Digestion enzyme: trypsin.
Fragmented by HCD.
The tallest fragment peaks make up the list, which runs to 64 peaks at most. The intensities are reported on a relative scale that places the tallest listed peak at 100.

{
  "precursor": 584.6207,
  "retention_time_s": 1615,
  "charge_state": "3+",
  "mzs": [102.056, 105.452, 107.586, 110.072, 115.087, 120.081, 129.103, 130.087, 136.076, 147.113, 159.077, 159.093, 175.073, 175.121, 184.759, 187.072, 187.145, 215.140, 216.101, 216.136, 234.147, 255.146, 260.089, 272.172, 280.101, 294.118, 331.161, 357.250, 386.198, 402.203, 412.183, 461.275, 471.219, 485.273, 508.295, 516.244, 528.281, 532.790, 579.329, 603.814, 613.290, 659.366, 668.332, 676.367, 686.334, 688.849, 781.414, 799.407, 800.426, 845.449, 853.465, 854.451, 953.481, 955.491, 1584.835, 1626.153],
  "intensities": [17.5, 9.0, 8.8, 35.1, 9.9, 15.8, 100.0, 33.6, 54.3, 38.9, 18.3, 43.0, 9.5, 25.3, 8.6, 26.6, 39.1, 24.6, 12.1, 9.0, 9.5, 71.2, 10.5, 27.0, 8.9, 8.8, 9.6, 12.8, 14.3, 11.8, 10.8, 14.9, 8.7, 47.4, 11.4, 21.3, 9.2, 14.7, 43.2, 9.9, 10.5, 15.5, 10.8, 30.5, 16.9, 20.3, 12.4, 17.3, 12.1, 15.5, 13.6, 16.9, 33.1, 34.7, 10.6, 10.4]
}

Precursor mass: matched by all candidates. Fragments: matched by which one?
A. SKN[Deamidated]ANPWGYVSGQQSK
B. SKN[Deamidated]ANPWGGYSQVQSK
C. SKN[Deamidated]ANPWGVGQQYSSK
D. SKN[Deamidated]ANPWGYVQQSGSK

B (SKN[Deamidated]ANPWGGYSQVQSK).

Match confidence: 0.95
Peak annotations: y1 (147.113), y2 (234.147), y4 (461.275), y6 (676.367), y9 (953.481), b2 (216.136), b3 (331.161), b4 (402.203), b5 (516.244), b6 (613.290), y1-H2O (129.103), y1-NH3 (130.087), Y immonium (136.076), W immonium (159.093)